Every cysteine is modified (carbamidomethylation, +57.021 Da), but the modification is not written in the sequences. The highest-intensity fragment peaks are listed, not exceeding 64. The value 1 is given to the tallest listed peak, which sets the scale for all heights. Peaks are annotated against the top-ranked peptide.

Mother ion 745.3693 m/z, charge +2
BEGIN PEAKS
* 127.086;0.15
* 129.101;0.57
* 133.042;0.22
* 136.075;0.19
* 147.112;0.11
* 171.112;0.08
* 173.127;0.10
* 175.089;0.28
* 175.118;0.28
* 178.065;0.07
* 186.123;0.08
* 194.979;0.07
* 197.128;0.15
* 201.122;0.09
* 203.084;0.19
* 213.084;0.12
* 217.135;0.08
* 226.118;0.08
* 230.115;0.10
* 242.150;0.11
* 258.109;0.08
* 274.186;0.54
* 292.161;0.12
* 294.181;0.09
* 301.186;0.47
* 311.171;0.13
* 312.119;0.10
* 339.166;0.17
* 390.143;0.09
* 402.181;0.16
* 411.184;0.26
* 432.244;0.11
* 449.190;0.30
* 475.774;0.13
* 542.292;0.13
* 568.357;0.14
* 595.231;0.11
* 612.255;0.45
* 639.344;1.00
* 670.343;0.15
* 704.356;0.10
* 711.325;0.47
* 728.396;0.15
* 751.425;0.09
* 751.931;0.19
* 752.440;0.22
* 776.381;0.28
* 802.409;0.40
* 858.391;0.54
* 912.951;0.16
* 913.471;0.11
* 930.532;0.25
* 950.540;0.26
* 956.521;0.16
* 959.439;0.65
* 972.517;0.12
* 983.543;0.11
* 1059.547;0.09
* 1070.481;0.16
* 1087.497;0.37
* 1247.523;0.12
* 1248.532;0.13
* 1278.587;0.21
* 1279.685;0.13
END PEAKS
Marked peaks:
147.112: y1
301.186: y3
542.292: y6
639.344: y7
802.409: y8
972.517: y10
1059.547: y11
203.084: b2
129.101: y1-H2O
186.123: y2-H2O
311.171: y7-H2O²⁺
175.089: a2
339.166: internal-PPGS
136.075: imm(Y)
Best hit: AMLDSGIYPPGSPGK (0.99)
Mods: none; Calculated monoisotopic mass: 1488.7283 Da; Error: -2.8 ppm; Intensity explained: 30%; Backbone bonds with an ion: 8 of 14; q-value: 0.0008; From protein: SNARE-associated protein Snapin (SNAPIN, O95295); Neutral mass: 1488.724 Da; Order not shown by the fragments: A1-M2, L3-D4, G6-I7, P10-S12, P13-G14

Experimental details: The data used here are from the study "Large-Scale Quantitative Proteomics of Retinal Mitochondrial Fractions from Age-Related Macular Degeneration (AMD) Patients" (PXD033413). Organism(s): Homo sapiens. Protease used: trypsin. Instrument = Orbitrap Fusion Lumos.